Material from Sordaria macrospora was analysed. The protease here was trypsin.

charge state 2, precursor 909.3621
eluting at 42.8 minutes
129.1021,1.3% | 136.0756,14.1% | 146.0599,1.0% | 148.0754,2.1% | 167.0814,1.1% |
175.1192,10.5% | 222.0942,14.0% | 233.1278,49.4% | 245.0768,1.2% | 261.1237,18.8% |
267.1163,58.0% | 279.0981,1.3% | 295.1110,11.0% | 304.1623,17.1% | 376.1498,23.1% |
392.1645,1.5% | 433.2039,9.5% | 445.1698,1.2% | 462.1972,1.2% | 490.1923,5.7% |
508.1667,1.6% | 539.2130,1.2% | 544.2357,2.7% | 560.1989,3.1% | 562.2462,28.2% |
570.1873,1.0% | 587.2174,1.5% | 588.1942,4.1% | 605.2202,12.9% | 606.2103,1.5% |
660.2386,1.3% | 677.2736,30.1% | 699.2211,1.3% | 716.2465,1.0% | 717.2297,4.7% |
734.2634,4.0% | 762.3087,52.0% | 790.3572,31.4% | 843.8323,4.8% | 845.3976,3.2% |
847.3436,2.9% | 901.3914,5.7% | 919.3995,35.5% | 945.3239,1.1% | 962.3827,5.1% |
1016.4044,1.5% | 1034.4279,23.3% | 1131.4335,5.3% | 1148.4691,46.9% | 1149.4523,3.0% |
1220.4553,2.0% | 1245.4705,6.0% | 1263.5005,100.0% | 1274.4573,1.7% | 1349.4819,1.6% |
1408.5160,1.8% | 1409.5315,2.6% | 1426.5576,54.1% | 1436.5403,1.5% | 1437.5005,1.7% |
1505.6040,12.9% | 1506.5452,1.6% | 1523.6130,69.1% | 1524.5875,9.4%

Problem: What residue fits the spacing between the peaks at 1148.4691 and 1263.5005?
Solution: gap=115.0314; residue=aspartate (D); residue mass=115.0269

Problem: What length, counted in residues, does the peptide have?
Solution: Peptide length = 14 residues.

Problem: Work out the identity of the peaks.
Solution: 175.1192 is y1, 304.1623 is y2, 433.2039 is y3, 562.2462 is y4, 677.2736 is y5, 790.3572 is y6, 919.3995 is y7, 1034.4279 is y8, 1148.4691 is y9, 1263.5005 is y10, 1426.5576 is y11, 1523.6130 is y12, 762.3087 is y12++, 295.1110 is b2, 392.1645 is b3, 544.2357 is y4-H2O, 901.3914 is y7-H2O, 1131.4335 is y9-NH3, 1409.5315 is y11-NH3, 1505.6040 is y12-H2O, 267.1163 is a2, 233.1278 is int YP-CO, 245.0768 is int DE, 261.1237 is int YP, 279.0981 is int YD, 376.1498 is int PYD, 490.1923 is int PYDN, 508.1667 is int YDND, 539.2130 is int YPYD, 605.2202 is int PYDND, 734.2634 is int PYDNDE, 136.0756 is immonium Y

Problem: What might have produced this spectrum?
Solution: MYPYDNDELDEEER (99%)

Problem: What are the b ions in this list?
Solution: b2 and b3.

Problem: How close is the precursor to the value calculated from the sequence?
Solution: The calculated m/z is 909.3622, so the error is -0.1 ppm.

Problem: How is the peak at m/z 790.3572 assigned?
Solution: The peak at m/z 790.3572 is assigned to y6, which represents the last 6 residues (LDEEER), charge 1+.

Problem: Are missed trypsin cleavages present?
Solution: None present.